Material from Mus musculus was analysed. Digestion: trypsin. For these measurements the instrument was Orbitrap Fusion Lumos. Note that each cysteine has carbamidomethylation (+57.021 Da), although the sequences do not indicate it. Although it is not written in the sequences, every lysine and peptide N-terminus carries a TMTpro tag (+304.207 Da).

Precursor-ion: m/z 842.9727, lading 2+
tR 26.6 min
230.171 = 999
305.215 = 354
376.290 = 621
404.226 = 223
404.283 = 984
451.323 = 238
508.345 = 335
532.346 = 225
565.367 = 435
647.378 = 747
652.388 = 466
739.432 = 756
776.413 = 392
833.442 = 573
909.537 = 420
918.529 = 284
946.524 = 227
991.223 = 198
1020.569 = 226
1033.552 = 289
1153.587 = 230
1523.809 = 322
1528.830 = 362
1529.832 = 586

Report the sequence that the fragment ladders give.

In neutral form, the 2+ precursor at m/z 842.9727 has a mass of 1683.931 Da.

y series | from C-terminus | start H2O + H+ (19.018):
y1 451.323: +432.305 = K(+304.21)
y2 508.345: +57.022 = G
y3 565.367: +57.022 = G
y4 652.388: +87.021 = S
y5 739.432: +87.044 = S
y7 909.537: +170.105 = a gap that may be A + V, or G + L/I (this step gives no order)
From the last y ion up to MH+: 775.40 = a gap (residues unknown)

b ions read from the N-terminal end; the starting point is a proton (1.007):
b1 404.283: +403.276 = V with the terminal +304.21
b2 532.346: +128.063 = Q
b3 647.378: +115.032 = D
b4 776.413: +129.035 = E
b5 833.442: +57.029 = G
b6 946.524: +113.082 = L/I
b7 1033.552: +87.028 = S

matched_peptide = VQDEGISSGGK; calculated_mass = 1683.929 Da. Note that the steps do not separate L from I.

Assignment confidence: confident, 99%
Marked peaks:
305.215 cleaved tag
376.290 a1
404.283 b1
451.323 y1
508.345 y2
532.346 b2
565.367 y3
647.378 b3
652.388 y4
739.432 y5
776.413 b4
833.442 b5
909.537 y7
918.529 a6
946.524 b6
1020.569 y8-H2O
1033.552 b7